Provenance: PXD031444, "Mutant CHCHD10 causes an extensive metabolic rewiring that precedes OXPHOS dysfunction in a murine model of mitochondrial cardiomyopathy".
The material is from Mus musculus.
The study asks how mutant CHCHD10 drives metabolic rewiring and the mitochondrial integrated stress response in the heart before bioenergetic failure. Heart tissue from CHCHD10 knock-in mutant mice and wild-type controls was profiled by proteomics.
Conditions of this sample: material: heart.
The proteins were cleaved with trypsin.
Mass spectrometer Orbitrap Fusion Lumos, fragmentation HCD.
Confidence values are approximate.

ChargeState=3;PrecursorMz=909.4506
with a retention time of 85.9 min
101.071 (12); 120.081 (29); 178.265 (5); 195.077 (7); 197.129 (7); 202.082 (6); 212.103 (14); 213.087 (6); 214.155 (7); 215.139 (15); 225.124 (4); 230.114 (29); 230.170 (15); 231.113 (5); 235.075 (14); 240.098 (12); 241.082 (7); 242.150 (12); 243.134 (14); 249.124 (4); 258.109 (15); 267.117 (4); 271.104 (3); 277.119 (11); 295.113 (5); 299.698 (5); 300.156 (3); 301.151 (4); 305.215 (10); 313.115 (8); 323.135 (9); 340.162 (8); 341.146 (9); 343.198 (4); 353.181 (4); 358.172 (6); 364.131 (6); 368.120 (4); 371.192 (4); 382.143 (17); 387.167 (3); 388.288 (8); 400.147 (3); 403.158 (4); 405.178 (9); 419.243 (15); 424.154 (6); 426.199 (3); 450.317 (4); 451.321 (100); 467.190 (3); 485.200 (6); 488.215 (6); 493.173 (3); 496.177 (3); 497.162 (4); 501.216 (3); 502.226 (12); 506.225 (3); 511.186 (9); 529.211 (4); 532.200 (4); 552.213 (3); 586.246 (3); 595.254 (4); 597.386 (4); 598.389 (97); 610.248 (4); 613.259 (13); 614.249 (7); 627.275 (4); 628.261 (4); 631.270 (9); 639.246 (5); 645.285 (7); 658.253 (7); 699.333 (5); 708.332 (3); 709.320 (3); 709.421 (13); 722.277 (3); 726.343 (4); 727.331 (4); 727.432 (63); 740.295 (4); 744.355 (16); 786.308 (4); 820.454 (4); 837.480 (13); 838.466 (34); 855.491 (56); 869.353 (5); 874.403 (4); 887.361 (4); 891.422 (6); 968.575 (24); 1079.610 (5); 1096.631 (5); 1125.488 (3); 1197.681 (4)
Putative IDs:
* IEGGSSNVFSM(+15.99)FEQTQIQEFK(+304.21) [0.99]
Share of listed intensity explained: 77%
Bonds covered: 13 of 20
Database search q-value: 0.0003
Ions assigned: 101.071 [immonium Q]; 120.081 [immonium F]; 202.082 [int SN]; 212.103 [int QT-18]; 214.155 [int QI-28]; 215.139 [a2]; 225.124 [b2-18]; 230.114 [int QT]; 235.075 [int SM(+15.99)]; 240.098 [int EQ-18]; 242.150 [int QI]; 243.134 [b2]; 249.124 [int FE-28]; 258.109 [int EQ]; 267.117 [int M(+15.99)F-28]; 277.119 [int FE]; 295.113 [int M(+15.99)F]; 299.698 [y2^2]; 300.156 [b3]; 301.151 [int SNV]; 305.215 [intact tag]; 340.162 [int QTQ-18]; 343.198 [int TQI]; 353.181 [int IQE-18]; 358.172 [int QTQ]; 364.131 [int FSM(+15.99)-18]; 371.192 [int IQE]; 382.143 [int FSM(+15.99)]; 387.167 [int FEQ-18]; 405.178 [int FEQ]; 419.243 [y4-18^2]; 424.154 [int M(+15.99)FE]; 426.199 [b5-18]; 451.321 [y1]; 506.225 [int FEQT]; 511.186 [int SM(+15.99)FE]; 529.211 [int FSM(+15.99)F]; 552.213 [int M(+15.99)FEQ]; 598.389 [y2]; 627.275 [b7-18]; 628.261 [b7-17]; 645.285 [b7]; 709.421 [y3-18]; 726.343 [b8-18]; 727.331 [b8-17]; 727.432 [y3]; 744.355 [b8]; 837.480 [y4-18]; 838.466 [y4-17]; 855.491 [y4]; 874.403 [b9-17]; 891.422 [b9]; 968.575 [y5]; 1079.610 [y6-17]; 1096.631 [y6]; 1125.488 [b11]; 1197.681 [y7]